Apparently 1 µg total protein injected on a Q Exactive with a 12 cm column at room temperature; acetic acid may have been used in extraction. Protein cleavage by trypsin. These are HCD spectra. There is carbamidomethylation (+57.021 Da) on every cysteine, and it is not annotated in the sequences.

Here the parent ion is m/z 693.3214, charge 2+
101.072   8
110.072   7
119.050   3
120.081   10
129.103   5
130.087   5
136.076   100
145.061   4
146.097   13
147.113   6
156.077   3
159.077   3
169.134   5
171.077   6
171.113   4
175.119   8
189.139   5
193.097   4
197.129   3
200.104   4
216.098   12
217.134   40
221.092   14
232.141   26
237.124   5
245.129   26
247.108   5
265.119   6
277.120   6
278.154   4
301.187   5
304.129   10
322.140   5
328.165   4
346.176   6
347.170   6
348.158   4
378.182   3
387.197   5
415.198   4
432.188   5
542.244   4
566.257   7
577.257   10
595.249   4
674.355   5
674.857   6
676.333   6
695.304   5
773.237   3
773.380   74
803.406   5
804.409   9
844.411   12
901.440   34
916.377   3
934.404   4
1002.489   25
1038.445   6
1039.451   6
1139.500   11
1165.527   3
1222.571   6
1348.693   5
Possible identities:
1. YGYTGAPVTEDGR [almost certain]
Modified residues: none
Elemental formula: C60H88N16O22
Error: +1.7 ppm
Share of listed intensity explained: 58%
Measured neutral mass: 1384.628 Da
Order not fixed by the main ion series: T9-E10
Assignments:
mz,ion
136.076,Imm-Y
159.077,TG internal
169.134,PV-CO internal
175.119,y1
193.097,a2
197.129,PV internal
221.092,b2
232.141,y2
237.124,YT-CO internal
247.108,YT-H2O internal
265.119,YT internal
304.129,GYT-H2O internal
322.140,GYT internal
347.170,y3
378.182,y7-H2O^2+
387.197,y7^2+
542.244,PVTED internal
577.257,y5
595.249,b6-H2O
676.333,y6
773.380,y7
844.411,y8
901.440,y9
1002.489,y10
1222.571,y12